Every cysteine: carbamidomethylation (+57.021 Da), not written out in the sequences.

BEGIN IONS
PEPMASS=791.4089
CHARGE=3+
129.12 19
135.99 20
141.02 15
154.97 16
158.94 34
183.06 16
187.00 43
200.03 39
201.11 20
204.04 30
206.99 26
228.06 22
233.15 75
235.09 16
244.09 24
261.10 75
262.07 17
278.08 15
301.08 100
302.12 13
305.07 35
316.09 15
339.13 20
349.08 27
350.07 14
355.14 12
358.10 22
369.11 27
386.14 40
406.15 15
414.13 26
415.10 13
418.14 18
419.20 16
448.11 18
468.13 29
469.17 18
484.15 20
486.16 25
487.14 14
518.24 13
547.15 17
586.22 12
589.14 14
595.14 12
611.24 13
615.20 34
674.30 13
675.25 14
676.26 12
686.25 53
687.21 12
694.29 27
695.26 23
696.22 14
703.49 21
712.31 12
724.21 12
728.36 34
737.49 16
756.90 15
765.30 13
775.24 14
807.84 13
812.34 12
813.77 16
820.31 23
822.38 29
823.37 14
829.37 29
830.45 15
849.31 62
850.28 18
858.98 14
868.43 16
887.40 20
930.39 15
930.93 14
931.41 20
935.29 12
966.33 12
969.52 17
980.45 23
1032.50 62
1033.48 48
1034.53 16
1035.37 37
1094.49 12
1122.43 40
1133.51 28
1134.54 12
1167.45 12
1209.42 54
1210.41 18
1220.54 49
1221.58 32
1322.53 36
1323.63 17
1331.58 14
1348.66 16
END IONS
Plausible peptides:
1) GENIVSFNYQSTPIKFEITGK | 0.99
PTMs: none | Formula: C108H166N26O34 | Calculated monoisotopic mass: 2371.2060 Da | Precursor mass error: -0.5 ppm | Intensity explained: 34% | Backbone bonds with an ion: 15 of 20 | From protein: Methyltransferase FkbM family (Tery_1251, Q116H8) | Protein positions: 190-210 | Precursor neutral mass: 2371.205 Da
Peak assignments: 135.99 is Y immonium | 158.94 is a2 | 187.00 is b2 | 204.04 is y2 | 301.08 is b3 | 305.07 is y3 | 386.14 is a4 | 414.13 is b4 | 418.14 is y4 | 547.15 is y5 | 611.24 is y11++ or b11-H2O++ | 675.25 is y12++ | 694.29 is y6 | 822.38 is y7 | 823.37 is y7 isotope | 887.40 is y15++ | 930.39 is y16++ | 980.45 is y17++ | 1032.50 is y9 | 1033.48 is y9 isotope | 1133.51 is y10 | 1134.54 is y10 isotope | 1220.54 is y11 | 1221.58 is y11 isotope | 1322.53 is b12-H2O | 1323.63 is b12-H2O isotope | 1348.66 is y12

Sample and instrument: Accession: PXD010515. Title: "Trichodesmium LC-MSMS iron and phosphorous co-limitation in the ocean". Organism of origin: Trichodesmium erythraeum IMS101. Digestion of the proteins employed trypsin. The instrument was Orbitrap Fusion. Low-resolution MS/MS; allow 0.5 m/z on fragment masses.